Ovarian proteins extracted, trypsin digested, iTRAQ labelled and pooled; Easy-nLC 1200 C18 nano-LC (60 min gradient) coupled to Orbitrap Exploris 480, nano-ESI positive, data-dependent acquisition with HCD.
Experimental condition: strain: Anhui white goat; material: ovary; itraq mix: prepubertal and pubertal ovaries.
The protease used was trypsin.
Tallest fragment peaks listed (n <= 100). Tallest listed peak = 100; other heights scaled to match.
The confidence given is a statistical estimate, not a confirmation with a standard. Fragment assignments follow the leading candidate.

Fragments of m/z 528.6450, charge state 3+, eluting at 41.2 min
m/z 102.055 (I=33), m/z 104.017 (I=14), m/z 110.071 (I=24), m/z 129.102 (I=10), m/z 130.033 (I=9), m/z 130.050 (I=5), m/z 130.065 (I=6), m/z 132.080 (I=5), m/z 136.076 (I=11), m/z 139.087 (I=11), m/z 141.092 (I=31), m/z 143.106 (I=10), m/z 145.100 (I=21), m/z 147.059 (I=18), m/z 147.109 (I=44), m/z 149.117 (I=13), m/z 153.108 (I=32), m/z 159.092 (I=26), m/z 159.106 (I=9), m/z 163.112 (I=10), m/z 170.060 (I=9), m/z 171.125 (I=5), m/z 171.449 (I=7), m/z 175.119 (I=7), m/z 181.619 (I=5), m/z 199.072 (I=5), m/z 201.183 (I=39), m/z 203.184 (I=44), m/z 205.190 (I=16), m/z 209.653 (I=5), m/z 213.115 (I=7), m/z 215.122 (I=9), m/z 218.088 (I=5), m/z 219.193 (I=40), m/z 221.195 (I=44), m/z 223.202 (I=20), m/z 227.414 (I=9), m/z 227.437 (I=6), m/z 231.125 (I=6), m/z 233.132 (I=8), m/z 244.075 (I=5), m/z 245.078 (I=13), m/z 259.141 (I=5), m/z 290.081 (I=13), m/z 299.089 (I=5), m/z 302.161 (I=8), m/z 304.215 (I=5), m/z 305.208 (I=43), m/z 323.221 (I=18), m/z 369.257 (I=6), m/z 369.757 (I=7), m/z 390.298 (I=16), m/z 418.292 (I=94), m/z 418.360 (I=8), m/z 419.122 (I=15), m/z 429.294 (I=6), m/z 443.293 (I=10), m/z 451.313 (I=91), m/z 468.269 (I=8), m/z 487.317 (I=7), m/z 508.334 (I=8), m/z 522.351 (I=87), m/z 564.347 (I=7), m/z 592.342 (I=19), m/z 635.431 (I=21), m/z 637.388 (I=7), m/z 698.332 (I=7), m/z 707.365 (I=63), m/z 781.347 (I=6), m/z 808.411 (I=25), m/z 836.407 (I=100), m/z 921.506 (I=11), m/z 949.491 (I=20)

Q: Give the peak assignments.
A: y1 (451.313); y2 (522.351); y3 (635.431); b1 (418.292); b2 (592.342); b3 (707.365); b4 (836.407); b5 (949.491); a1 (390.298); a2 (564.347); a4 (808.411); int. C[+71.0371]DE (419.122); imm E (102.055); intact tag (305.208)

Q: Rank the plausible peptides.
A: [+304.2054]-IC[+71.0371]DELIAK[+304.2054] [90%]

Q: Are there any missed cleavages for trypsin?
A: Zero missed sites.